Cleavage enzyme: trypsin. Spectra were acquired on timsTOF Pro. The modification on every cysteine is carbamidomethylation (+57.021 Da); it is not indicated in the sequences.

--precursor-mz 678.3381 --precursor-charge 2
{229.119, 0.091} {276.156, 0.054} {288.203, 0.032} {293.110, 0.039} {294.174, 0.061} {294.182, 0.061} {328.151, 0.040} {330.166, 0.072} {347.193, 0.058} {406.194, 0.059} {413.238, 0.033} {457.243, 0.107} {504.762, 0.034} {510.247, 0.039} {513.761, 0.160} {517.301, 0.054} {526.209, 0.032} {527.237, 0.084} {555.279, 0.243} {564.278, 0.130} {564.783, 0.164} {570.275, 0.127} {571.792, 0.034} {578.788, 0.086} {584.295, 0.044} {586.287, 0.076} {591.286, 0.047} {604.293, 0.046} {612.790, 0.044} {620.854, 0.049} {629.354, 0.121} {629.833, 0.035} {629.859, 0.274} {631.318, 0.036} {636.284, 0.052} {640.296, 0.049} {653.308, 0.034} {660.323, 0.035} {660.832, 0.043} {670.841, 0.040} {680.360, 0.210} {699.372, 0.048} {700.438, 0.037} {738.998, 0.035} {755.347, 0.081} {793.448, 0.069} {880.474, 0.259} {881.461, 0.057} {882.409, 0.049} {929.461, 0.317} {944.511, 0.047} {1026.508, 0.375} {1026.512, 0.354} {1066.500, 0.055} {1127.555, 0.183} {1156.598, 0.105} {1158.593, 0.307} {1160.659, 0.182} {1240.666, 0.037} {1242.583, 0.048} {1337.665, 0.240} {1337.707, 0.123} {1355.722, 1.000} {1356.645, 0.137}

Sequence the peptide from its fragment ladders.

With a charge of 2+, the precursor at m/z 678.3381 amounts to 1354.662 Da as a neutral molecule.

From a start of water plus a proton (19.018), the y ions read from the C-terminal end:
y2 294.182: +275.164 = a gap that may be F + K (this step gives no order)
y3 457.243: +163.061 = Y
y4 586.287: +129.044 = E
y5 699.372: +113.085 = L/I
y7 929.461: +230.089 = a gap that may be E + T, or M + V (this step gives no order)
y8 1026.512: +97.051 = P
y9 1127.555: +101.043 = T
y10 1242.583: +115.028 = D
End of the y ladder to MH+: 113.09 = L/I

Stepping through the b ions from the N-terminus, beginning from a proton (1.007):
b2 229.119: +228.112 = a gap that may be D + L/I, or E + V, or M + P (this step gives no order)
b3 330.166: +101.047 = T

The steps fix LDTP[230.089 Da]LEY[275.164 Da], where a mass stands for residues that they leave open. L stands for leucine or isoleucine, which have the same mass.

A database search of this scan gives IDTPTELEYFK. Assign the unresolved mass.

TE weighs 230.090, for the gap of 230.089.
FK weighs 275.163, for the gap of 275.164.
The peptide's calculated mass is 1354.666 Da.

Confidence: 99%
Assignments: 229.119 (b2) | 294.182 (y2) | 328.151 (internal PTE) | 330.166 (b3) | 406.194 (y6-NH3^2+) | 457.243 (y3) | 513.761 (y8^2+) | 555.279 (y9-H2O^2+) | 564.278 (y9^2+) | 564.783 (y9^2+ isotope) | 570.275 (internal PTELE) | 586.287 (y4) | 612.790 (y10-H2O^2+) | 699.372 (y5) | 929.461 (y7) | 1026.512 (y8) | 1127.555 (y9) | 1242.583 (y10)